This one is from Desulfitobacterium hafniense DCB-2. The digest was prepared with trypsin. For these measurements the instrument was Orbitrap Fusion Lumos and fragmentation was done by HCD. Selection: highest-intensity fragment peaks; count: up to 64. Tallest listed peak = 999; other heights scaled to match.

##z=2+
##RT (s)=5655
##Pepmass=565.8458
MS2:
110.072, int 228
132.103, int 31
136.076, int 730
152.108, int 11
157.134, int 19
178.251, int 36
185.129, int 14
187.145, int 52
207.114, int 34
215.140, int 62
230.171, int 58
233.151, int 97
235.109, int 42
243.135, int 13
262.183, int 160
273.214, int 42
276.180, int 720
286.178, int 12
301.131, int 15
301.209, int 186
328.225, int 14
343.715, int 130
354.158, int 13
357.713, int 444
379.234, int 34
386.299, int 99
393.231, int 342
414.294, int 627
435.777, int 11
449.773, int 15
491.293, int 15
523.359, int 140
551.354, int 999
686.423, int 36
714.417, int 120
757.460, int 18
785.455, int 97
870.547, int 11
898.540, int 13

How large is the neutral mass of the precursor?
1129.677 Da. Working: subtract the proton mass 1.00728 from the m/z, then multiply by 2.

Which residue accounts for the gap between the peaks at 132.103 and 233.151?
The gap amounts to 101.048; the matching residue is threonine (T) at residue mass 101.048.

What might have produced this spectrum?
(tmt)-AIHYALTL (prob. 99%)

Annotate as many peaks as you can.
b3+ 551.354, immonium Y 136.076, b2+ 414.294, b4++ 357.713, b5++ 393.231, immonium H 110.072, b1+ 301.209, a3+ 523.359, b4+ 714.417, a2+ 386.299, b5+ 785.455, y2+ 233.151, y2-H2O+ 215.140, intact tag 230.171, YA internal 235.109, a1+ 273.214, a4+ 686.423, YA-CO internal 207.114, y1+ 132.103, AL-CO internal 157.134, a5+ 757.460, b6++ 449.773, b7-H2O++ 491.293, HY internal 301.131, y3-H2O+ 328.225, AL internal 185.129, b6+ 898.540, ALT internal 286.178, a6+ 870.547

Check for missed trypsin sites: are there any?
No, none.

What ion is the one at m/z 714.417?
m/z 714.417, ion b4+, the first 4 residues (AIHY), charge 1+.

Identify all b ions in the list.
b1, b2, b3, b4, b5 and b6.